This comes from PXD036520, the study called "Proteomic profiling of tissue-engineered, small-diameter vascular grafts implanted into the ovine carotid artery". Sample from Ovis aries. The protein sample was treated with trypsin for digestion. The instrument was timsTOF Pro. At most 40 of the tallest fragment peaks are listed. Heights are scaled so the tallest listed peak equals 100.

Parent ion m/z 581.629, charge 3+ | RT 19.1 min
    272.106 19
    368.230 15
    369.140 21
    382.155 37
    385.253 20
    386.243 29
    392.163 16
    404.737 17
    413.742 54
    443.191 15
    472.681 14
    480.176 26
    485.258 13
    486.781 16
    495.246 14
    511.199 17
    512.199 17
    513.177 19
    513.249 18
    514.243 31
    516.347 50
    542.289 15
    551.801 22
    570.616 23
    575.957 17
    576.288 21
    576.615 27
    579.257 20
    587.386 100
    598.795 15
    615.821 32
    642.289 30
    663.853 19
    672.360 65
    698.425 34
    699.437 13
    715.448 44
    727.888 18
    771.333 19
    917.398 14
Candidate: C[Pyro-carbamidomethyl]KQLEEEQQALQKK
Confidence in the match: 75%
Lower-ranked matches: nothing close
Neutral mass: 1741.865 Da
Fragment matches:
mz,ion
516.347,y4
587.386,y5 +A
715.448,y6 +Q
486.781,y8^2+ +EQ
615.821,y10^2+ +EE
672.360,y11^2+ +L
272.106,b2 +C[Pyro-carbamidomethyl]K
513.249,b4 +QL
642.289,b5 +E
771.333,b6 +E
385.253,y3-18
386.243,y3-17
698.425,y6-17
413.742,y7-17^2+
542.289,y9-18^2+
663.853,y11-17^2+
727.888,y12-17^2+
382.155,b3-18
575.957,p-17^3+
576.288,p-17^3+ M+1